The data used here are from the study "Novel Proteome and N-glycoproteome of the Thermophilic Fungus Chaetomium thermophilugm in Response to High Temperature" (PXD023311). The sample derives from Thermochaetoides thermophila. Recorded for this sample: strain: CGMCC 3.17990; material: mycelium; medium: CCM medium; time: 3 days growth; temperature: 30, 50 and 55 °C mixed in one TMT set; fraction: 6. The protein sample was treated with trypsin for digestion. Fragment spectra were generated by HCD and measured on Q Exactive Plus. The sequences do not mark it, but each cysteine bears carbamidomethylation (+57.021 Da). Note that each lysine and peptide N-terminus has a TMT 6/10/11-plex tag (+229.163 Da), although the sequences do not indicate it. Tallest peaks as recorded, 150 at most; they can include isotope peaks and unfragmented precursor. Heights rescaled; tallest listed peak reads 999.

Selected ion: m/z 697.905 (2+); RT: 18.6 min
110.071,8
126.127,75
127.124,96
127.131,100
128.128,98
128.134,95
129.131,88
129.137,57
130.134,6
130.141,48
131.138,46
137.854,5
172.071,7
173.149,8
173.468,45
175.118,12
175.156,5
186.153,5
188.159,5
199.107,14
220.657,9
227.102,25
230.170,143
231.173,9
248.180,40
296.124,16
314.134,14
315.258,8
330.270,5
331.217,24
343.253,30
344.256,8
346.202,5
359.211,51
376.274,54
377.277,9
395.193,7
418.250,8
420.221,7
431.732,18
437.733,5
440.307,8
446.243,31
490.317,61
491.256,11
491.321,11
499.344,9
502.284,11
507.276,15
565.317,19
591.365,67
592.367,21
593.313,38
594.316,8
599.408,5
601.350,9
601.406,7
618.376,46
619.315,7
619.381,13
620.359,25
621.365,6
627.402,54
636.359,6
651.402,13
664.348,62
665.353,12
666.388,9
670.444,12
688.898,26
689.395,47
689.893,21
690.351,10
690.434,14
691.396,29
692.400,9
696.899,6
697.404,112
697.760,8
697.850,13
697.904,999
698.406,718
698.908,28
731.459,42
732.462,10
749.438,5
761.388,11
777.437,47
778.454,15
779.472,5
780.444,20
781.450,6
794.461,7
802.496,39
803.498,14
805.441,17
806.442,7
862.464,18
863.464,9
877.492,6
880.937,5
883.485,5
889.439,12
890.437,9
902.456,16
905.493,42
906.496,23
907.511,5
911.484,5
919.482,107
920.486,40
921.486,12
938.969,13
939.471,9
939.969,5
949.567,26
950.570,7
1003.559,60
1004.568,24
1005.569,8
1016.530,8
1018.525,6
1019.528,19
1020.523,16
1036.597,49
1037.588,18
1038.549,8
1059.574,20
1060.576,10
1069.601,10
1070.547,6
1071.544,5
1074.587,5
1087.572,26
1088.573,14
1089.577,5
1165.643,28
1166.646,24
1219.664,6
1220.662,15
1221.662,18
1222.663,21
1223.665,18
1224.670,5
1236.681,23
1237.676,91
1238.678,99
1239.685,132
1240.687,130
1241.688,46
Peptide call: ESFALQNK (confidence 0.99)
Chemical formula: C57[13C]8H105N13[15N]2O18
Calculated mass: 1393.7971 Da
Intensity explained: 63%
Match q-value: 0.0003
Protein match: Eukaryotic translation initiation factor 5B (CTHT_0029840, G0S8G9)
Position in protein: 666-673
Peaks accounted for: precursor++ 697.904 | precursor++ M+1 698.406 | whole tag 230.170 | reporter 127.131 | reporter 128.128 | reporter 127.124 | reporter 128.134 | reporter 129.131 | reporter 126.127 | b4 664.348 | y2 490.317 | reporter 129.137 | y1 376.274 | b1 359.211 | y7 1036.597 | reporter 130.141 | b5 777.437 | precursor-NH3++ 689.395 | reporter 131.138 | y3 618.376 | b6 905.493 | y4 731.459 | y5 802.496 | b3 593.313 | b2 446.243 | precursor++ M+2 698.908 | y6 949.567 | precursor-H2O++ 688.898 | a1 331.217 | b6 M+1 906.496 | precursor-NH3++ M+1 689.893 | b7 1019.528 | a3 565.317 | b7 M+1 1020.523 | y5 M+1 803.498 | y3 M+1 619.381 | b4 M+1 665.353 | y2 M+1 491.321 | y4 M+1 732.462 | y1 M+1 377.277 | whole tag M+1 231.173 | y3-NH3 601.350 | a2 418.250 | b3 M+1 594.316 | y6 M+1 950.570 | a6 877.492 | reporter 130.134 | a5 749.438
Probable co-eluting peptide: YNLANGGPAPESVTNK (3+), giving b2 507.276 | y3 591.365 | b3 620.359 | y4 690.434 | b4 691.396 | b5 805.441 | b6 862.464 | b7 919.482 | y7 1003.559 | b8 1016.530 | b9 1087.572